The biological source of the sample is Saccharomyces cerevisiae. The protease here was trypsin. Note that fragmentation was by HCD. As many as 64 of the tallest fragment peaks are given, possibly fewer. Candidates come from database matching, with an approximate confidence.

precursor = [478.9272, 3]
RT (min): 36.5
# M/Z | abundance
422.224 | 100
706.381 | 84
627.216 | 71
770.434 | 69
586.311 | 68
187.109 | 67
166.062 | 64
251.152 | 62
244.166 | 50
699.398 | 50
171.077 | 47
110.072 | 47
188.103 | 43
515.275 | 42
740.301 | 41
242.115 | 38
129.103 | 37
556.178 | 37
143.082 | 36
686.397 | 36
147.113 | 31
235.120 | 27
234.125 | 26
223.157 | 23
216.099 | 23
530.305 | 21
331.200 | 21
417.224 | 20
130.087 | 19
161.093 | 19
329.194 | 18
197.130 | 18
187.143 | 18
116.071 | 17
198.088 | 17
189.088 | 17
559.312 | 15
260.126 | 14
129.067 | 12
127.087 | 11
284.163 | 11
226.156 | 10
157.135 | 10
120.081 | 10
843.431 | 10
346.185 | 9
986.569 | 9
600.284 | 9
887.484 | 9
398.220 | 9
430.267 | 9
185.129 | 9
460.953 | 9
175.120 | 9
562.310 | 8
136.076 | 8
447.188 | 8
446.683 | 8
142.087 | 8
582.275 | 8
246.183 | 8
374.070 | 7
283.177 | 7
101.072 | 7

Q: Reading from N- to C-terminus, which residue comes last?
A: Lysine, i.e. K.

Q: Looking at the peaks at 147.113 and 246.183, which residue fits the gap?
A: The difference is 99.070, which corresponds to valine (V), residue mass 99.068.

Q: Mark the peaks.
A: {"147.11": "y1 +K", "246.18": "y2 +V", "244.17": "y4++ +IQ", "887.48": "y8", "562.31": "y10++ +HV", "129.10": "y1-H2O", "130.09": "y1-NH3", "187.11": "a2", "284.16": "a3", "101.07": "Imm-Q", "110.07": "Imm-H"}

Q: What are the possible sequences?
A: {"DVPHVGDEVIQVK": 0.99}

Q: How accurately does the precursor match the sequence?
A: The error is +5.8 ppm relative to the theoretical m/z of 478.9244.